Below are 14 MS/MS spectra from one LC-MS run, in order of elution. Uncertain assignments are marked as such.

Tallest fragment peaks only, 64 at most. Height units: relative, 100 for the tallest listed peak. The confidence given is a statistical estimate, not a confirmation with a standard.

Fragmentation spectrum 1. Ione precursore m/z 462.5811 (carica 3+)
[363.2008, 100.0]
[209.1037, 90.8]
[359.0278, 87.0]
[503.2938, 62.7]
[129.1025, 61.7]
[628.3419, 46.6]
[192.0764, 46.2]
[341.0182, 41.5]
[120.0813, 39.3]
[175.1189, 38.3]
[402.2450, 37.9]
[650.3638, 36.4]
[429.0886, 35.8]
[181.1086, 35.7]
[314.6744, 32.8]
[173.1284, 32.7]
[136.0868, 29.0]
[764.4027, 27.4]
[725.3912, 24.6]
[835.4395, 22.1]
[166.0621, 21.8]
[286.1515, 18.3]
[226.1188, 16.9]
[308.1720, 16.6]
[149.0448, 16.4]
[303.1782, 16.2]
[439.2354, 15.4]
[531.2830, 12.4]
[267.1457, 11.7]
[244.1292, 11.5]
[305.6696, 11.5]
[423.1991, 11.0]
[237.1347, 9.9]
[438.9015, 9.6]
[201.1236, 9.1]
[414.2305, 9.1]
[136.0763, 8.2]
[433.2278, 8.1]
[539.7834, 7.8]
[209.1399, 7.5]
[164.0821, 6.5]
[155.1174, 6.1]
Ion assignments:
175.12 y1 +R
303.18 y2 +Q
402.25 y3 +V
503.29 y4 +T
650.36 y5 +F
764.40 y6 +N
835.44 y7 +A
539.78 y9++ +DK
438.90 y11+++ +HV
209.10 b2 +AH
308.17 b3 +V
423.20 b4 +D
286.15 y2-NH3
267.15 b5-H2O++
181.11 a2
173.13 int TV-CO
201.12 int TV
209.14 int HV-CO
237.13 int HV
244.13 int DK
120.08 immonium F
439.24 y11+++ isotope
First choice: AHVDKANFTVQR
Estimated probability: 99%
Protein's organism: Mus musculus; Specificity: one end was not made by the enzyme

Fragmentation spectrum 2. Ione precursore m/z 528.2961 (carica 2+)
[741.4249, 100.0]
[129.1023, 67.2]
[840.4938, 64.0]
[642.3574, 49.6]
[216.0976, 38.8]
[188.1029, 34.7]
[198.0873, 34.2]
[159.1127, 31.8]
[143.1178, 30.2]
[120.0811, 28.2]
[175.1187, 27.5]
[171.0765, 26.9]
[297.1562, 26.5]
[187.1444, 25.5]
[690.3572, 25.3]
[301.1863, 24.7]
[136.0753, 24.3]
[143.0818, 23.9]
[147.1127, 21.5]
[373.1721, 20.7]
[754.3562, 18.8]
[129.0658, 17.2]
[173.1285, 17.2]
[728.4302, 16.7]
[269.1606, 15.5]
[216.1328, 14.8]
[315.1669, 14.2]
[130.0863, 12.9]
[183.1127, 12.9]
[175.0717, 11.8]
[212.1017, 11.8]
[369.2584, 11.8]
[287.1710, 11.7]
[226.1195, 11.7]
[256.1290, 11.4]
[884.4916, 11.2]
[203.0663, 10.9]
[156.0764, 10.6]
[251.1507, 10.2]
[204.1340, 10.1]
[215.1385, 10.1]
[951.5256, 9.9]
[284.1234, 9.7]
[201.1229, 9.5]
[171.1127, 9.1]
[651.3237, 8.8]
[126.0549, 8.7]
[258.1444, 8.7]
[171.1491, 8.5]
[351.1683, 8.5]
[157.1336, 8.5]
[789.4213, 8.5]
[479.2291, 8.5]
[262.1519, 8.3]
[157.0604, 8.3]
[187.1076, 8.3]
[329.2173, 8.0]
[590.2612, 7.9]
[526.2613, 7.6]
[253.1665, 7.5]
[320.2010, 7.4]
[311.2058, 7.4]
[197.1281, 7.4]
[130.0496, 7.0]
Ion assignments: nothing assigned
First choice: no peptide assigned

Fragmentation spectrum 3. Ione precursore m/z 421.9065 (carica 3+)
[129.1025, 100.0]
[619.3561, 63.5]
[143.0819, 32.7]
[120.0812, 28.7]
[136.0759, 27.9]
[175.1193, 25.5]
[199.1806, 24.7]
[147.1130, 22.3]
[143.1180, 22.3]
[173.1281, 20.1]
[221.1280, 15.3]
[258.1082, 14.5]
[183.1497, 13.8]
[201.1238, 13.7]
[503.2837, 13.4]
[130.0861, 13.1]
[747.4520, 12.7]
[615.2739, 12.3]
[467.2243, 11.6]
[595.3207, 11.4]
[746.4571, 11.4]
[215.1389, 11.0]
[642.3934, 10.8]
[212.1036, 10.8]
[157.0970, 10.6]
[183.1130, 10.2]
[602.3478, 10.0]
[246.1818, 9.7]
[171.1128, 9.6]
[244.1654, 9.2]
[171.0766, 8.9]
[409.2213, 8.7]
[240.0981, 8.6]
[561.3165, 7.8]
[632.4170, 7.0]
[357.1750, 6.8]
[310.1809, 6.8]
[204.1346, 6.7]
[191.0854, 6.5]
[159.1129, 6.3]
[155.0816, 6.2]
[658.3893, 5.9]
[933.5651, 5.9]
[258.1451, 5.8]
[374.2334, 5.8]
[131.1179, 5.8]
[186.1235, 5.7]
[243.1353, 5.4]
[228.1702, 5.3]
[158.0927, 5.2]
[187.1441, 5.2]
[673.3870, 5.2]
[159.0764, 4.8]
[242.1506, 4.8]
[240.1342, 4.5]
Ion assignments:
175.12 y1 +R
409.22 y3 +FS
619.36 y5 +PI
310.18 y5++
747.45 y6 +K
374.23 y6++
933.57 y8 +SV
561.32 y10++ +ST
143.08 b2 +AA
158.09 y1-NH3
212.10 b3-H2O
120.08 immonium F
First choice: AASTSVKPIFSR
Estimated probability: 99%
Protein's organism: Mus musculus; Specificity: one end was not made by the enzyme

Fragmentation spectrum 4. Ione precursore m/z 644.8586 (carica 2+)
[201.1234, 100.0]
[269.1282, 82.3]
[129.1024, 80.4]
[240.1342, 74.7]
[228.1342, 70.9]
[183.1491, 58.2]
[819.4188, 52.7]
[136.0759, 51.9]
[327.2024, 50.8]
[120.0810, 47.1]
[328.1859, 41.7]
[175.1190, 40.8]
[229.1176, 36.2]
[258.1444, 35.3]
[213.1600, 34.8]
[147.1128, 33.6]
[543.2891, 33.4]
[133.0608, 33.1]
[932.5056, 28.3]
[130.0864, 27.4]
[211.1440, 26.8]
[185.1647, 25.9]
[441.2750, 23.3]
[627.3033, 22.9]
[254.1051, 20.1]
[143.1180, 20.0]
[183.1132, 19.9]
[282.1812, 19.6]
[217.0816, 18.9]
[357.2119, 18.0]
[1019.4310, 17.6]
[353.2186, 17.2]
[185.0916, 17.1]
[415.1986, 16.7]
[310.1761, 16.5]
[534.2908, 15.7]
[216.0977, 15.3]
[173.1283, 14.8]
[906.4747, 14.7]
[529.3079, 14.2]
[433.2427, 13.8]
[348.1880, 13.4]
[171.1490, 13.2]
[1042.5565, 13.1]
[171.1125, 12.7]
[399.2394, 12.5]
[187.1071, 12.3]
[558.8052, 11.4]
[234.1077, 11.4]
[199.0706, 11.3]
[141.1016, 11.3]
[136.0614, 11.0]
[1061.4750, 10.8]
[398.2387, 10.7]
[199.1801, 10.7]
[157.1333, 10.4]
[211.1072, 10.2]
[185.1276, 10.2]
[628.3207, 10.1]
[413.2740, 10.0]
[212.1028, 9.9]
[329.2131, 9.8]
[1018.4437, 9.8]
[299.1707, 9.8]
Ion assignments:
147.11 y1 +K
819.42 y9
932.51 y10 +L
258.14 b3 +GTV
357.21 b4 +V
129.10 y1-H2O
130.09 y1-NH3
240.13 b3-H2O
First choice: GTVVLGSEAGTAVK
Estimated probability: 80%

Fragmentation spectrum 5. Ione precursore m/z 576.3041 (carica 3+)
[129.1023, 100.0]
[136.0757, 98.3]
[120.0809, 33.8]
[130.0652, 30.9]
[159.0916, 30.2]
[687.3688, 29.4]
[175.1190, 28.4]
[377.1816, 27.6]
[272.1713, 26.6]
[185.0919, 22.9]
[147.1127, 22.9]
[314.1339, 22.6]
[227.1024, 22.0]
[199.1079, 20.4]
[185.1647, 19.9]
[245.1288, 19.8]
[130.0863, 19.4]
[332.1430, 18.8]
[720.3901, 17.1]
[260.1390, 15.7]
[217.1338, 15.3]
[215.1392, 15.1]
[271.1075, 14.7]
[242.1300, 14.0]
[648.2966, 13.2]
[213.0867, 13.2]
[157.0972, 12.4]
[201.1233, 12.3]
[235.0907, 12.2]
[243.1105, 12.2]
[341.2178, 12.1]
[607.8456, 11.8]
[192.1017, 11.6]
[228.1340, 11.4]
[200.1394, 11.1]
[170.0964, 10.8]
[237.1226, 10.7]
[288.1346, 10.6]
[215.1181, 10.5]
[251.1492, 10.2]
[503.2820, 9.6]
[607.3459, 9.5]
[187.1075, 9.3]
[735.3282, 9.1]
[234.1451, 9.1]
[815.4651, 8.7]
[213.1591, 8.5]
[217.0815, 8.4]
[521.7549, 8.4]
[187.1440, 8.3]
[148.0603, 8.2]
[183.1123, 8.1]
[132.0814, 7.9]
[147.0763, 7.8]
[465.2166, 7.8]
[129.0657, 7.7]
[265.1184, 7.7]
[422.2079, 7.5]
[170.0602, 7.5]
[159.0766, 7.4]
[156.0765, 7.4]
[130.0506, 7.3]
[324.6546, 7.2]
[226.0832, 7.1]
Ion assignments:
147.11 y1 +K
234.15 y2 +S
503.28 y5 +PTA
687.37 y7 +PS
815.47 y8 +K
607.35 y12++
720.39 y14++ +PE
288.13 b2 +WT
129.10 y1-H2O
130.09 y1-NH3
260.14 a2
159.09 immonium W
607.85 y12++ isotope
First choice: WTPESPTIKPSPTASK
Estimated probability: 90%
Specificity: one end was not made by the enzyme

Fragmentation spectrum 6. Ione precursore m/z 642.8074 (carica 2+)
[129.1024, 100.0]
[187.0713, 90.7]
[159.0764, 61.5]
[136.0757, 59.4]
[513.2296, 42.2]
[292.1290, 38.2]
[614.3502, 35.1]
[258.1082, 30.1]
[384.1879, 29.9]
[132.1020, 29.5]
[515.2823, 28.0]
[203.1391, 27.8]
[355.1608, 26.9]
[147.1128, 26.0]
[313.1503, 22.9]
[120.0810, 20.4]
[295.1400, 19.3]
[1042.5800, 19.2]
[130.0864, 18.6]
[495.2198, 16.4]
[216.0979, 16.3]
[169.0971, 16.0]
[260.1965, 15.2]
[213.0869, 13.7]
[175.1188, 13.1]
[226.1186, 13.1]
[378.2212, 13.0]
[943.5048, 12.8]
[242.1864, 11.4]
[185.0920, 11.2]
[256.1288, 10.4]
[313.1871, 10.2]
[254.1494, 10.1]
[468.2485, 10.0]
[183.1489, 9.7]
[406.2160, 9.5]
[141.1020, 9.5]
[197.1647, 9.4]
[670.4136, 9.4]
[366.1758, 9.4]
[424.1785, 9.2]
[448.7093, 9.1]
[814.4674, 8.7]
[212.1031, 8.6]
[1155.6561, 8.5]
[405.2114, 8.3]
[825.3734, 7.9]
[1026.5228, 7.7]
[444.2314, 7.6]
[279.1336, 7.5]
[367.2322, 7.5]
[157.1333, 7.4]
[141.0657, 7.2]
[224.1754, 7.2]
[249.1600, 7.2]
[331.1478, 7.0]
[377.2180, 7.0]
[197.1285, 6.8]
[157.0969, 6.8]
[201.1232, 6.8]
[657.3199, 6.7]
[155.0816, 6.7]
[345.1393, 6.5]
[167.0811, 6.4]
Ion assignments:
132.10 y1 +L
203.14 y2 +A
515.28 y5 +PSQ
187.07 b2 +DA
258.11 b3 +A
355.16 b4 +P
513.23 b6 +AS
313.19 y3-H2O
495.22 b6-H2O
159.08 a2
256.13 int PAS
295.14 int PSQ-H2O
313.15 int PSQ
345.14 int SQE
384.19 int PASQ
First choice: DAAPASQEPSQAL
Estimated probability: 99%
Protein's organism: Mus musculus; Specificity: one end was not made by the enzyme

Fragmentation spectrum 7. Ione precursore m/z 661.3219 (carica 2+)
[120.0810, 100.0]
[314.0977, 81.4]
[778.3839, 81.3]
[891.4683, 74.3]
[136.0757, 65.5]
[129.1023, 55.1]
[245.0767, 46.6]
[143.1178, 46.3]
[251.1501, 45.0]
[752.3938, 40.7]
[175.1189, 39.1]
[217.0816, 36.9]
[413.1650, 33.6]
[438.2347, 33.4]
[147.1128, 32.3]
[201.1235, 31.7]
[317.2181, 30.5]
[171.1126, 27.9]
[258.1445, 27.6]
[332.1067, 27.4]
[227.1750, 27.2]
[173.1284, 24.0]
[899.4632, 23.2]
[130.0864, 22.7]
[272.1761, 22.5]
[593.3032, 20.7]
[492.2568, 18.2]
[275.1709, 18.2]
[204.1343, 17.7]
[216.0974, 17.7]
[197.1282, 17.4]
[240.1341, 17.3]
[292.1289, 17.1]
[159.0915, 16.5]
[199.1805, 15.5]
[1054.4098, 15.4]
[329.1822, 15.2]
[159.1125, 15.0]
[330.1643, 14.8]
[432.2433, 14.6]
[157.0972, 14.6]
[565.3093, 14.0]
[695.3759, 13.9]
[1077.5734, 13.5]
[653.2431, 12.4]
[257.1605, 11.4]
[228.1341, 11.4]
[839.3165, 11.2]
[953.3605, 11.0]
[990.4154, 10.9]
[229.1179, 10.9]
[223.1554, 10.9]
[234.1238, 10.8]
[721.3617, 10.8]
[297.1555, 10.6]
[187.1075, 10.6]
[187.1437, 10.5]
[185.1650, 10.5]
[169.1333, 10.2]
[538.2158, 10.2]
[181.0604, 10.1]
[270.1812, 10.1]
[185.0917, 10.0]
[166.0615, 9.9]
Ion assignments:
175.12 y1 +R
492.26 y4 +GPY
593.30 y5 +T
721.36 y6 +Q
778.38 y7 +G
891.47 y8 +L
1077.57 y10 +SV
245.08 b2 +DE
332.11 b3 +S
314.10 b3-H2O
413.17 b4-H2O
217.08 a2
270.18 int VLG
136.08 immonium Y
First choice: DESVLGQTGPYR
Estimated probability: 99%
Protein's organism: Mus musculus; Specificity: one end was not made by the enzyme

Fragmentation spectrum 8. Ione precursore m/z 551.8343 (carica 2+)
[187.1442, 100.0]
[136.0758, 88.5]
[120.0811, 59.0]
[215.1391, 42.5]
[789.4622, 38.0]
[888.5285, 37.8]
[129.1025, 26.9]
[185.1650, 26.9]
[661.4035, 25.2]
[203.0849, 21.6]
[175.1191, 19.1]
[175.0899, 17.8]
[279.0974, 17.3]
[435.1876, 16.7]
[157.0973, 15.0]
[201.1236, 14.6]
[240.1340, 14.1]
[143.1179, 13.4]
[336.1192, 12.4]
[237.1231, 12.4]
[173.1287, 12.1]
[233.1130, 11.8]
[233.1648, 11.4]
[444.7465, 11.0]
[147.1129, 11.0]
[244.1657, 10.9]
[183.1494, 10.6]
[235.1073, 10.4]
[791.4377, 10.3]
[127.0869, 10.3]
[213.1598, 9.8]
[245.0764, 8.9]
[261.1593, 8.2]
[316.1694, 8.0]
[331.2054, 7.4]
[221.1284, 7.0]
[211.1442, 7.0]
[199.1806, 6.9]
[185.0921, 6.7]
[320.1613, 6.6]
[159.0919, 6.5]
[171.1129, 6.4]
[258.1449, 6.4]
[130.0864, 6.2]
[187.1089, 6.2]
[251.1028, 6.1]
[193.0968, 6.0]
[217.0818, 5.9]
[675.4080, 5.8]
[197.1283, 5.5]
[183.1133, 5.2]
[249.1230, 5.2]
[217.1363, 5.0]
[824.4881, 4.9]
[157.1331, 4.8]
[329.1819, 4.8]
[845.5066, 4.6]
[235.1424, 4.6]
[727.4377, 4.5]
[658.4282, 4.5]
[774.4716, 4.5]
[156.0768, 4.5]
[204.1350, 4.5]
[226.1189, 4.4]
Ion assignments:
175.12 y1 +R
661.40 y5
331.21 y5++
789.46 y7 +GA
888.53 y8 +V
215.14 b2 +TL
197.13 b2-H2O
187.14 a2
226.12 int GAP
136.08 immonium Y
First choice: TLVGAPIIYR
Estimated probability: 60%

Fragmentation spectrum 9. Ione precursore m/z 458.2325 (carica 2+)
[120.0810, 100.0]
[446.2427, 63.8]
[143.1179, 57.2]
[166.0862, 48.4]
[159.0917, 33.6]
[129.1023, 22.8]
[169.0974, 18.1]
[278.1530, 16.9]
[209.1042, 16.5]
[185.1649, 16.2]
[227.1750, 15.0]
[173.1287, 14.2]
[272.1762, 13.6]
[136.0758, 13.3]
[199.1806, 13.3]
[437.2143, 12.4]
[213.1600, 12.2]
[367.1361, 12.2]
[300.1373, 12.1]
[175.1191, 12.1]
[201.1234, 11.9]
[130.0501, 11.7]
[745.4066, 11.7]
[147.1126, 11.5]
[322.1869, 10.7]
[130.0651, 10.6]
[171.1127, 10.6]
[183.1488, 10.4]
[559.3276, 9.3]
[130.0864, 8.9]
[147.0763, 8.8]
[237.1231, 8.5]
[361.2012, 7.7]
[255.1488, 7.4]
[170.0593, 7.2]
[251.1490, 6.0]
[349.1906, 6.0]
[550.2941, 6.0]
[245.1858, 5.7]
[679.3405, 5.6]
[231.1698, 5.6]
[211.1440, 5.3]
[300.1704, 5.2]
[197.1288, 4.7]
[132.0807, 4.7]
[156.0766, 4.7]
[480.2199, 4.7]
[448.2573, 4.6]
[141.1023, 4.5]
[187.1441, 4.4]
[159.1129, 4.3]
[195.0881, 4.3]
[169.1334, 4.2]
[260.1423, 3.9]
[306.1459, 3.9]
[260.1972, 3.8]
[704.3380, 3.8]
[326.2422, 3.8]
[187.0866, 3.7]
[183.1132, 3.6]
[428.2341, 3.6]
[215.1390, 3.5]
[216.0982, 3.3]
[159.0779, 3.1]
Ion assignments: nothing assigned
First choice: no confident match

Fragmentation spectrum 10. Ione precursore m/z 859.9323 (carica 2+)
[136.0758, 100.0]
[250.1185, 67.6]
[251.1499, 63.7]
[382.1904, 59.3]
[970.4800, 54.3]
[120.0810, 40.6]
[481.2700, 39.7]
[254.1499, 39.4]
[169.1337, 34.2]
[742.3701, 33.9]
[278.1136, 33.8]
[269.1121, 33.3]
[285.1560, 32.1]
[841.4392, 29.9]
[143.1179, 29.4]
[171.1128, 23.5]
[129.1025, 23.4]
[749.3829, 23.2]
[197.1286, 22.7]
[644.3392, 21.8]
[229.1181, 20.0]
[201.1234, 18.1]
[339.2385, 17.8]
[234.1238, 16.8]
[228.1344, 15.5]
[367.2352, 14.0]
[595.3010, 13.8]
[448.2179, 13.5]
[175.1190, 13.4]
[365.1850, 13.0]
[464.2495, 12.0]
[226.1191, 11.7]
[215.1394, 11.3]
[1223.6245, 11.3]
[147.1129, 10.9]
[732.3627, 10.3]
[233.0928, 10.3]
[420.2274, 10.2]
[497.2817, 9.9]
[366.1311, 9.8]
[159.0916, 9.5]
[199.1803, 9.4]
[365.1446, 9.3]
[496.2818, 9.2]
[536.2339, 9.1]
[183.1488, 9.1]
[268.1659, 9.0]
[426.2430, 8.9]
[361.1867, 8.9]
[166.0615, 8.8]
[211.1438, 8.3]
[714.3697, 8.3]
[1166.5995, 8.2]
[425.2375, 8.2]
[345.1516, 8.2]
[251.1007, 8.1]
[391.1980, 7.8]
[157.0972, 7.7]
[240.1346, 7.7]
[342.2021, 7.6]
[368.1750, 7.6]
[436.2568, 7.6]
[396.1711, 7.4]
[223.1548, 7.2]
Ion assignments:
269.11 y2 +YS
749.38 y7
251.15 b2 +LH
382.19 b3 +M
595.30 b5 +VN
742.37 b6 +F
841.44 b7 +V
970.48 b8 +E
1166.60 b10 +PV
1223.62 b11 +G
251.10 y2-H2O
365.14 y3-H2O
366.13 y3-NH3
536.23 y5-NH3
732.36 y7-NH3
223.15 a2
714.37 a6
129.10 int VG-CO
143.12 int GL-CO
157.10 int VG
169.13 int PV-CO
171.11 int GL
197.13 int PV
201.12 int VE-CO
228.13 int LN
229.12 int VE
250.12 int NY-CO
254.15 int PVG
278.11 int NY
285.16 int GLN
361.19 int VNF
367.24 int PVGL
368.18 int HMV
391.20 int LNY
425.24 int VEPV
448.22 int GLNY
644.34 int PVGLNY
120.08 immonium F
136.08 immonium Y
First choice: LHMVNFVEPVGLNYS
Estimated probability: 99%
Protein's organism: Mus musculus; Specificity: one end was not made by the enzyme

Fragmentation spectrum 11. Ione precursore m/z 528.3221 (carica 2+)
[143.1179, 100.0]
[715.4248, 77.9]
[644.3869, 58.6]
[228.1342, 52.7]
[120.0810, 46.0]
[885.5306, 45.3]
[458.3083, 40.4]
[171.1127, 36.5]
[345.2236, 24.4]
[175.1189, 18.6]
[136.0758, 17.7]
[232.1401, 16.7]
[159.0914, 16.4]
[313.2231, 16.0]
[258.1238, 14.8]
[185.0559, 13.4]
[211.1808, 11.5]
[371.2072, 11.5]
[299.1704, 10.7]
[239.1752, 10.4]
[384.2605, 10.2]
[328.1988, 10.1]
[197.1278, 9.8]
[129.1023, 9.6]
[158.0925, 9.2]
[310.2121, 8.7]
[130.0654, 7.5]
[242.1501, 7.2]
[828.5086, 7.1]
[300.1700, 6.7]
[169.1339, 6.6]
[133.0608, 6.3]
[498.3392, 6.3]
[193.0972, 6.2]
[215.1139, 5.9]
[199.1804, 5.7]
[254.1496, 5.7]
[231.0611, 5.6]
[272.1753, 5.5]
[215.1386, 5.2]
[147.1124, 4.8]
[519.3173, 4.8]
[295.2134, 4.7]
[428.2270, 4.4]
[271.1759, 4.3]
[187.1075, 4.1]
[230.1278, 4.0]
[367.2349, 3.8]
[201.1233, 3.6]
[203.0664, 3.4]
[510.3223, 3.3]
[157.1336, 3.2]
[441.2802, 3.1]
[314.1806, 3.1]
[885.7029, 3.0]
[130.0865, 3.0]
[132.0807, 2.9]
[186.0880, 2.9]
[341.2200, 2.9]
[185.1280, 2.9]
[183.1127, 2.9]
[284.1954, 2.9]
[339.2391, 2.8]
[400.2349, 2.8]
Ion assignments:
175.12 y1 +R
232.14 y2 +G
345.22 y3 +I
458.31 y4 +I
644.39 y5 +W
715.42 y6 +A
828.51 y7 +L
885.53 y8 +G
171.11 b2 +GL
228.13 b3 +G
341.22 b4 +L
158.09 y1-NH3
215.11 y2-NH3
328.20 y3-NH3
441.28 y4-NH3
314.18 y5-NH3++
143.12 a2
313.22 a4
519.32 parent-H2O++
157.13 int LA-CO
185.13 int LA
230.13 int AW-CO
242.15 int GLA
258.12 int AW
272.18 int WI-CO
284.20 int LGL
300.17 int WI
371.21 int LAW
428.23 int GLAW
159.09 immonium W
First choice: GLGLAWIIGR
Estimated probability: 99%
Protein's organism: Mus musculus; Specificity: one end was not made by the enzyme

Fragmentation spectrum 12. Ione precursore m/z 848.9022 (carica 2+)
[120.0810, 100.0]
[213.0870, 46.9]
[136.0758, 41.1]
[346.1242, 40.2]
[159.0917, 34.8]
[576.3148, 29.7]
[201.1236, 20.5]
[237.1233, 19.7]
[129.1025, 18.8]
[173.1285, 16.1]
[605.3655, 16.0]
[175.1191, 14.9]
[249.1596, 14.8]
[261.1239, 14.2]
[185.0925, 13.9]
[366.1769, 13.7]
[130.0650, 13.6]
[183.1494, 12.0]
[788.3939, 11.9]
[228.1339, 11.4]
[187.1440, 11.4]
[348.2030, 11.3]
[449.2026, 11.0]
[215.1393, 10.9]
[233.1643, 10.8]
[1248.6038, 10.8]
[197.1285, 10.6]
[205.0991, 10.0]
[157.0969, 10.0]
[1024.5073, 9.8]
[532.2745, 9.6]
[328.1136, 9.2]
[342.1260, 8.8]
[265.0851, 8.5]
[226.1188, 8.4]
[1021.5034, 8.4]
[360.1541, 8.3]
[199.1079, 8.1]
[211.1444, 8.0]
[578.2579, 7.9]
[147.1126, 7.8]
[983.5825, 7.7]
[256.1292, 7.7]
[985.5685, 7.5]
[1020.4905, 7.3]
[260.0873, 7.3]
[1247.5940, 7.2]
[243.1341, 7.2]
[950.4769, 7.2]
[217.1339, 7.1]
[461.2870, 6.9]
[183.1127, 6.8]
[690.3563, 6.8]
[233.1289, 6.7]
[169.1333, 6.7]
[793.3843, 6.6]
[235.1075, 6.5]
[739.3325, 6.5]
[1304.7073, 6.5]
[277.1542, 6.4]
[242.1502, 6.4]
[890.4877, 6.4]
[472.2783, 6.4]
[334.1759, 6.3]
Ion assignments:
237.12 y2 +FA
449.20 y4 +PD
1024.51 y9
201.12 b2 +LS
1020.49 b9
1248.60 b11 +ID
183.11 b2-H2O
173.13 a2
260.09 int SGD
328.11 int DPD
348.20 int PLH
360.15 int PDF
366.18 int HID
461.29 int PLHI
576.31 int PLHID
120.08 immonium F
159.09 immonium W
First choice: LSGDWNPLHIDPDFA
Estimated probability: 65%

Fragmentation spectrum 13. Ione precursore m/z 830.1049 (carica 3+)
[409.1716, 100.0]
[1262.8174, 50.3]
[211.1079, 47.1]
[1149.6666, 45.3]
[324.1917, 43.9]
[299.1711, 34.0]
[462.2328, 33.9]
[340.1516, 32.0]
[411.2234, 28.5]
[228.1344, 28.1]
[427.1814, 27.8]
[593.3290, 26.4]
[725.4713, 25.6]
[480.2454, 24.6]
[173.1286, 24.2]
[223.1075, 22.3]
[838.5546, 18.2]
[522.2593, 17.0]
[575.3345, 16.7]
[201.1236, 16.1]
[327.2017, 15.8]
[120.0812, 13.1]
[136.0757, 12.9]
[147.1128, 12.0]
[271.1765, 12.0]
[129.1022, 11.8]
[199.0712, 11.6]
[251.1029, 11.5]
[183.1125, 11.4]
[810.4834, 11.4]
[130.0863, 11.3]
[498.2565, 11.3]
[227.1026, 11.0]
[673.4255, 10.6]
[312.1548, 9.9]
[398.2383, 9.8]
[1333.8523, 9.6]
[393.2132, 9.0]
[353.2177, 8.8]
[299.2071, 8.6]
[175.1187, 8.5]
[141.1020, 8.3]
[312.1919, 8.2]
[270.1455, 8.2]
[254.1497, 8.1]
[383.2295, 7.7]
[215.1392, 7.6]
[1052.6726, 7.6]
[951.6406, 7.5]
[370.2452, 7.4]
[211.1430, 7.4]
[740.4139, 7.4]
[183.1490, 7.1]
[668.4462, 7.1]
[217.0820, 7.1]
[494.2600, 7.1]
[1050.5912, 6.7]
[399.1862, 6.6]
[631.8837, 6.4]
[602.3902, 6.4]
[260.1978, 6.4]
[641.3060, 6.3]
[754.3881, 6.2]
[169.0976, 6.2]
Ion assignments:
147.11 y1 +K
260.20 y2 +L
602.39 y6
673.43 y7 +A
810.48 y8 +H
1149.67 y11 +PEL
575.33 y11++
631.88 y12++ +L
211.11 b2 +IN(-nh3)
340.15 b3 +E
427.18 b4 +S
129.10 y1-H2O
130.09 y1-NH3
299.21 y3-H2O
370.25 y4-H2O
409.17 b4-H2O
522.26 b5-H2O
183.11 a2
312.15 a3
399.19 a4
299.17 int IGQ
First choice: IN(-nh3)ESIGQGDLSELPELHALTAGLK
Estimated probability: 35%

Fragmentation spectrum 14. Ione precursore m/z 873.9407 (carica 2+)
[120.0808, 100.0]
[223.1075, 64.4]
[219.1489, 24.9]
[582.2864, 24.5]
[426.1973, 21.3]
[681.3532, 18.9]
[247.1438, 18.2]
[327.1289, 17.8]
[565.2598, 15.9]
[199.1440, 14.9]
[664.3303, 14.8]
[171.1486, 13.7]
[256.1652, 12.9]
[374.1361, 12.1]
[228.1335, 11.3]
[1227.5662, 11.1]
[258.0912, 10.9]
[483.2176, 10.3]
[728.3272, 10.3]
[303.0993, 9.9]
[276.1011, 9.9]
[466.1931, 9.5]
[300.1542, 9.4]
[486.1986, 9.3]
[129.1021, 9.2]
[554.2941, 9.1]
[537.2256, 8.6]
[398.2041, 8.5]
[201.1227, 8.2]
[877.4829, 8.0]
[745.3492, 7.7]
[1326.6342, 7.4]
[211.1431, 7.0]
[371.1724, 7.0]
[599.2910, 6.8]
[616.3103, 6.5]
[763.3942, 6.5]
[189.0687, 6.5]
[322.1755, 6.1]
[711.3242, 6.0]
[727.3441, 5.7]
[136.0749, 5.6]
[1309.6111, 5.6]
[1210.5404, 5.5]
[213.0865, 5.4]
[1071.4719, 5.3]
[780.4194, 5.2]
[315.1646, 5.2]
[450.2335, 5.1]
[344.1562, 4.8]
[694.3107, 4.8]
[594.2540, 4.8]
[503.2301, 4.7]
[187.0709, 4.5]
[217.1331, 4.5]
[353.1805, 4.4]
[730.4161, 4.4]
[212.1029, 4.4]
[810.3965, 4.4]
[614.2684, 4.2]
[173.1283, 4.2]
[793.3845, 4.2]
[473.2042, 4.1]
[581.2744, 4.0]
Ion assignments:
223.11 y2 +FG
322.18 y3 +V
189.07 b2 +GM
276.10 b3 +S
503.23 b5 +LN
616.31 b6 +L
745.35 b7 +E
1071.47 b10 +PDN
1227.57 b12 +VG
1326.63 b13 +V
258.09 b3-H2O
371.17 b4-H2O
486.20 b5-NH3
599.29 b6-NH3
727.34 b7-H2O
728.33 b7-NH3
1210.54 b12-NH3
1309.61 b13-NH3
171.15 int VV-CO
173.13 int SL-CO
199.14 int VV
201.12 int SL
213.09 int PD
219.15 int VF-CO
228.13 int LN
247.14 int VF
256.17 int VGV
315.16 int SLN
327.13 int PDN
426.20 int PDNV
483.22 int PDNVG
582.29 int PDNVGV
120.08 immonium F
First choice: GMSLNLEPDNVGVVVFG
Estimated probability: 99%
Protein's organism: Mus musculus; Specificity: one end was not made by the enzyme

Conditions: The sample was sourced from Mus musculus. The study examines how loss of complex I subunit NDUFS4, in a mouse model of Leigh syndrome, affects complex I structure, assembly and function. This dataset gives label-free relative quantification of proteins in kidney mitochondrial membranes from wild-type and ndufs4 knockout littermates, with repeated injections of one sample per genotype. The sample: material: kidney mitochondrial membranes; genotype: wild type; health: healthy; time: age 4-5 weeks. The peptides come from proteins digested with trypsin. These are HCD spectra acquired on Q Exactive HF.